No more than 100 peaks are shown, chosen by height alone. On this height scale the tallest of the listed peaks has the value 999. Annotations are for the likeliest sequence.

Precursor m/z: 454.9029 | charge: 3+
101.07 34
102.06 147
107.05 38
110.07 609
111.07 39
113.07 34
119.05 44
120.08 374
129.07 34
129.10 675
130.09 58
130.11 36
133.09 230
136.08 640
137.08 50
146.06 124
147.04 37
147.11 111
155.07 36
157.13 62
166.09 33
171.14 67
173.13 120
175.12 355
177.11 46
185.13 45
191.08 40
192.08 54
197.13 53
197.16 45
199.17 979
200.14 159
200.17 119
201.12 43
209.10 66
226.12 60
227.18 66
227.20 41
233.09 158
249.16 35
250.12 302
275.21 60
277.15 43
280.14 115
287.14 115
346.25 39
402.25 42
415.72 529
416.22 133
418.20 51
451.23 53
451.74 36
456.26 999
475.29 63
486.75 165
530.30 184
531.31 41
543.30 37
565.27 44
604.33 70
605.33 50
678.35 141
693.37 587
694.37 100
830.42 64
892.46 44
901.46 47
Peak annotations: 136.08 immonium Y | 110.07 immonium H | 693.37 y5+ | 415.72 y6++ | 175.12 y1+ | 250.12 a2+ | 530.30 y4+ | 486.75 y8++ | 416.22 y6++ isotope | 280.14 int(AAH) | 694.37 y5+ isotope | 209.10 int(AH) | 830.42 y6+ | 157.13 int(LA-CO) | 451.23 y7++ | 137.08 immonium Y isotope | 901.46 y7+ | 185.13 int(LA) | 277.15 int(YL) | 402.25 y3+ | 531.31 y4+ isotope | 111.07 immonium H isotope | 543.30 y9++ | 451.74 y7++ isotope | 249.16 int(YL-CO) | 101.07 immonium Q
Rank 1: NYLAAHYQNLR
Posterior probability: 0.99
Alternatives: none
Formula: C61H91N19O17 | Theoretical neutral mass: 1361.6840 Da | Explained intensity: 43% | Cleavages seen: 8 of 10 | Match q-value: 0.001 | From protein: Complement C3 (C3, A0A8C0NYP3) | Measured neutral mass: 1361.687 Da

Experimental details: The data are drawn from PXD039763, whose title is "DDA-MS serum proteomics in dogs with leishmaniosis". Species: Canis lupus familiaris. The peptides result from digestion with trypsin. The peptides were measured on Q Exactive.